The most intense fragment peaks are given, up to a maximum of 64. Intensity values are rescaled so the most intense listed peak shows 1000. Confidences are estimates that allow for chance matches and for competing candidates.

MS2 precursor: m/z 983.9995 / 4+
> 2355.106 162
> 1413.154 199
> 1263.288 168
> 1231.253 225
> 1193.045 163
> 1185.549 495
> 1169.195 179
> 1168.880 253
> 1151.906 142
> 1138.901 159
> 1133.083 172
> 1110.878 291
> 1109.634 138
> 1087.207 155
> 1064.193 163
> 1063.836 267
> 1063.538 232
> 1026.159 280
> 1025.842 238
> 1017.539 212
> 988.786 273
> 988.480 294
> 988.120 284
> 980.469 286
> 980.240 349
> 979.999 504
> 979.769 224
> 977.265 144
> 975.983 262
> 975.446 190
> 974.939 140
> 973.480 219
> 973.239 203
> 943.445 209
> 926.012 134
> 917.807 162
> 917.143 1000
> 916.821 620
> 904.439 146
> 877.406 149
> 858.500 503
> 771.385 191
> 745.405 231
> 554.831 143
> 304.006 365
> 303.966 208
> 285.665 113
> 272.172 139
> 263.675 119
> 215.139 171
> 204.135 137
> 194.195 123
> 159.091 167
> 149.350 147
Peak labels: 554.831: y10²⁺; 858.500: y8; 877.406: b16²⁺; 916.821: y25³⁺; 926.012: y17²⁺; 973.480: b9; 988.120: b27³⁺; 1025.842: b28³⁺; 1063.538: b29³⁺; 1087.207: b30³⁺; 1110.878: b31³⁺; 1185.549: b11; 1193.045: b22²⁺; 1413.154: b26²⁺
Peptide matches:
1) AFSEVPDRAPDGRPEETLDSSQQLQAHILAATQNLK (0.90)
Modified residues: none; Calculated monoisotopic mass: 3931.9664 Da; Intensity explained: 30%; Bond coverage: 11 of 35; Order not fixed by the main ion series: A1-A9, P10-D11, G12-E16, T17-D19, S20-Q22, Q23-A26, T32-K36

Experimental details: Biological source: Bos taurus. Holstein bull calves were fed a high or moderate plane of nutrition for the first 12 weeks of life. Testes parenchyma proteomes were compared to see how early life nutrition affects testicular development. Recorded for this sample: material: testes parenchyma. Proteolytic enzyme: trypsin. Fragmentation: HCD; instrument: Q Exactive.